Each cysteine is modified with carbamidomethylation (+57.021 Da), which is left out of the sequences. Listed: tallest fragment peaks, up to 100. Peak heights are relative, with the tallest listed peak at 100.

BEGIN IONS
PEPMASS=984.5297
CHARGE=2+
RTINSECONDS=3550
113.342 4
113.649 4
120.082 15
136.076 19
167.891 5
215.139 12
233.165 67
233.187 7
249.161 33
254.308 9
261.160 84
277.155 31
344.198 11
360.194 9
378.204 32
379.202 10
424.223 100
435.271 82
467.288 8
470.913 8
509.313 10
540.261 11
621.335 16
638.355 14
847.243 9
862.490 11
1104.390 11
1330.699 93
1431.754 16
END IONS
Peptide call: FIYITPEELAAVAN(+0.98)FIR
Estimated confidence: 90%
PTMs: deamidation on N14; Calculated monoisotopic mass: 1967.0404 Da; Matched intensity: 84%; Organism: Homo sapiens; Measured neutral mass: 1967.045 Da
Fragment ions:
120.082,Imm-F
136.076,Imm-Y
215.139,internal-IT
233.165,a2+
249.161,internal-IY-CO
261.160,b2+
277.155,internal-IY
360.194,internal-YIT-H2O
378.204,internal-YIT
424.223,b3+
435.271,y3+
621.335,y5+
638.355,b5+
1330.699,y12+
1431.754,y13+

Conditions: The sample comes from Homo sapiens. For digestion, trypsin was used. Peptide fragmentation: HCD.